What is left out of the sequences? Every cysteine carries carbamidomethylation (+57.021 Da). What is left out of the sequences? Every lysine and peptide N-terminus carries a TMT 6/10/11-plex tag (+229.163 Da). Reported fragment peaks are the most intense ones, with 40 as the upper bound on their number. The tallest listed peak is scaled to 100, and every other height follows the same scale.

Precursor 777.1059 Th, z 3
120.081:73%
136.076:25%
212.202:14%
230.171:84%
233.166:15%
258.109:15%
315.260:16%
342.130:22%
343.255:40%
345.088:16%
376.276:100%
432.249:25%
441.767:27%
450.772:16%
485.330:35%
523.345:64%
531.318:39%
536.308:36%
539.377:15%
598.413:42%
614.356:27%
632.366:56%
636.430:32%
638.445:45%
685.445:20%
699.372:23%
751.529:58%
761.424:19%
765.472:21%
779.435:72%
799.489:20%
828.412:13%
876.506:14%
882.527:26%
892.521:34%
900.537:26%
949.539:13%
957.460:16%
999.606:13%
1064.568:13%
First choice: LAAISNTVLFLEEYCK, 0.99
Elemental formula: C101[13C]8H175N21[15N]2O30S
Theoretical neutral mass: 2328.2805 Da
Mass error: +6.6 ppm
Bond coverage: 12 of 15
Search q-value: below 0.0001
Organism: Mus musculus
Measured neutral mass: 2328.296 Da
Residues whose order the peaks leave open: L9-L11
Peaks accounted for:
- imm. F, 120.08
- imm. Y, 136.08
- tag ion, 230.17
- a1, 315.26
- b1, 343.26
- y1, 376.28
- b3, 485.33
- y2, 536.31
- b4, 598.41
- b5, 685.45
- y3, 699.37
- b6, 799.49
- y4, 828.41
- b7-H2O, 882.53
- b7, 900.54
- y5, 957.46
- b8, 999.61

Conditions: This one is from Mus musculus. The sample: material: skeletal muscle. enzyme=trypsin. Run on Q Exactive HF.